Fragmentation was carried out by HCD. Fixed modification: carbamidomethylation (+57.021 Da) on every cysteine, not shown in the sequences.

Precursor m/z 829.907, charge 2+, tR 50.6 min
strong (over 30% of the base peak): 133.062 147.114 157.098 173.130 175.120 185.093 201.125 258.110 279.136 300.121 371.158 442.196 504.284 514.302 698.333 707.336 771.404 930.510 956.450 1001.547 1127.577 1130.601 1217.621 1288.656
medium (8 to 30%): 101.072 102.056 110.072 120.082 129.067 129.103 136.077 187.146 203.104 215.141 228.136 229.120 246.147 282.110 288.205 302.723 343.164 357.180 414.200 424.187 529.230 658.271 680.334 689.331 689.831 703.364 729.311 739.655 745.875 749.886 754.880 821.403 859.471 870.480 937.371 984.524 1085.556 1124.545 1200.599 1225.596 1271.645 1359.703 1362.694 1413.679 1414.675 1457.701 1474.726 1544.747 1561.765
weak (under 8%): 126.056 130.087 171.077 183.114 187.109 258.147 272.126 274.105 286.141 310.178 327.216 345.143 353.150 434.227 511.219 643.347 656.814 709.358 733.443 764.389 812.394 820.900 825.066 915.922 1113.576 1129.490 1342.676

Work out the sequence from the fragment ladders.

The precursor's neutral mass is 1657.799 Da, given m/z 829.907 and charge 2+.

y series | from C-terminus | start H2O + H+ (19.018):
y1 133.062: +114.044 = N
y2 246.147: +113.085 = L/I
y4 434.227: +188.080 = perhaps G + M, or S + T (order unknown)
y? 703.364: +269.137 = an unread stretch
y? 859.471: +156.107 = R
y? 930.510: +71.039 = A
y? 1001.547: +71.037 = A
y? 1130.601: +129.054 = E
y? 1217.621: +87.020 = S
y? 1288.656: +71.035 = A
y? 1359.703: +71.047 = A
y? 1474.726: +115.023 = D
y? 1561.765: +87.039 = S
Difference between MH+ and the last y ion: 97.04 = P

b ions, from the N-terminus, starting at a proton (1.007):
b2 185.093: +184.086 = perhaps P + S (order unknown)
b3 300.121: +115.028 = D
b4 371.158: +71.037 = A
b5 442.196: +71.038 = A
b6 529.230: +87.034 = S
b7 658.271: +129.041 = E
b8 729.311: +71.040 = A
b10 956.450: +227.139 = perhaps A + R, or L/I + N, or Q + V (order unknown)
b12 1124.545: +168.095 = perhaps A + P (order unknown)
b13 1225.596: +101.051 = T
b15 1413.679: +188.083 = perhaps S + T (order unknown)
Interval from the last b ion to the full peptide (MH+ less H2O): 227.12 = perhaps L/I + N, or Q + V (order unknown)

The steps fix PSDAASEAAR<gap 168.095>T<gap 188.083>LN, where a mass stands for residues that they leave open. L is written for L/I.

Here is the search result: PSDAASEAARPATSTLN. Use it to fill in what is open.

PA weighs 168.090, for the gap of 168.095.
ST weighs 188.080, for the gap of 188.083.
Calculated mass 1657.791 Da; observed 1657.799 Da.

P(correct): 0.99
Marked peaks: y1+ +N (133.06); y2+ +L (246.15); y4+ +ST (434.23); y7+ +PAT (703.36); y8+ +R (859.47); y9+ +A (930.51); y10+ +A (1001.55); y11+ +E (1130.60); y12+ +S (1217.62); y13+ +A (1288.66); y14+ +A (1359.70); y15+ +D (1474.73); y16+ +S (1561.77); b2+ +PS (185.09); b3+ +D (300.12); b4+ +A (371.16); b5+ +A (442.20); b6+ +S (529.23); b7+ +E (658.27); b8+ +A (729.31); b10+ +AR (956.45); b12+ +PA (1124.55); b13+ +T (1225.60); b14++ +S (656.81); b15+ +T (1413.68); b15++ (707.34); y2-H2O+ (228.14); y2-NH3+ (229.12); y10-NH3+ (984.52); y11-NH3+ (1113.58); y12-NH3+ (1200.60); y13-NH3+ (1271.65); y14-NH3+ (1342.68); y15-NH3+ (1457.70); y16-NH3+ (1544.75); b3-H2O+ (282.11); b4-H2O+ (353.15); b5-H2O+ (424.19); b6-H2O+ (511.22); b15-H2O++ (698.33); b16-H2O++ (754.88); a2+ (157.10); a3+ (272.13); a4+ (343.16); a5+ (414.20); p-H2O++ (820.90); p-NH3++ (821.40); int(TL-CO) (187.15); int(TL) (215.14); int(DAA) (258.11); int(SDA) (274.11); int(SDAA) (345.14); int(PATS) (357.18); imm(E) (102.06); b15+ M+1 (1414.68)